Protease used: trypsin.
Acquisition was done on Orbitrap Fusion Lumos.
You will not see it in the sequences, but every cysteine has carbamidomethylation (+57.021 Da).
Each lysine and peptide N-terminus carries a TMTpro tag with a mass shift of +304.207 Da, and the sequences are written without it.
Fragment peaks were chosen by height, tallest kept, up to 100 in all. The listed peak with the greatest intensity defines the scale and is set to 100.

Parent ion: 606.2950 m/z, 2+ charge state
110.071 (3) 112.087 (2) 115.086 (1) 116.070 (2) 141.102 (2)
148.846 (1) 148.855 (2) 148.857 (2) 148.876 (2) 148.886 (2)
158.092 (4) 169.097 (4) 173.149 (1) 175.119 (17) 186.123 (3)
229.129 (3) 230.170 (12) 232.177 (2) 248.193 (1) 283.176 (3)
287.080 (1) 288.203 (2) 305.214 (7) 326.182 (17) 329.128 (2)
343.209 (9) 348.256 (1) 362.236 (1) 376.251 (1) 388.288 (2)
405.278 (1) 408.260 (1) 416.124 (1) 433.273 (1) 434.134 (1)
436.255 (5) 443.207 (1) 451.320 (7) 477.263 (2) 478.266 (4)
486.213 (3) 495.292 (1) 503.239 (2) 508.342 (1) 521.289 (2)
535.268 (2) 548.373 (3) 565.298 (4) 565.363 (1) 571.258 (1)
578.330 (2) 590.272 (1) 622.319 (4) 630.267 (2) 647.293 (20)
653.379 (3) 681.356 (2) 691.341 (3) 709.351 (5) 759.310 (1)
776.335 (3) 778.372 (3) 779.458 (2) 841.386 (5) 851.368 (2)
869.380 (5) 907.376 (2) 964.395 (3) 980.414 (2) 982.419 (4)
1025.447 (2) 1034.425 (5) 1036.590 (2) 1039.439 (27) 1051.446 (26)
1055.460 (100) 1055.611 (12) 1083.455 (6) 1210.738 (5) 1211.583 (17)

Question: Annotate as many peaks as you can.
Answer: y1 (175.119), y3 (343.209), y4 (503.239), y5 (590.272), y6 (647.293), y7 (776.335), b1 (436.255), b2 (565.298), b3 (622.319), b4 (709.351), b5 (869.380), y1-NH3 (158.092), y2-NH3 (229.129), y3-NH3 (326.182), y4-NH3 (486.213), y6-NH3 (630.267), y7-NH3 (759.310), b4-H2O (691.341), b5-H2O (851.368), a1 (408.260), a4 (681.356), a5 (841.386), precursor (1211.583), CPA internal (329.128), EGSC internal (434.134), Imm-R-NH3 (112.087), tag ion (305.214)

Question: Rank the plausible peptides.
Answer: MEGSCPAR
Posterior probability: 99%

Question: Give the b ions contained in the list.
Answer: b1, b2, b3, b4 and b5.

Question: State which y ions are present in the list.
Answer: y1, y3, y4, y5, y6 and y7.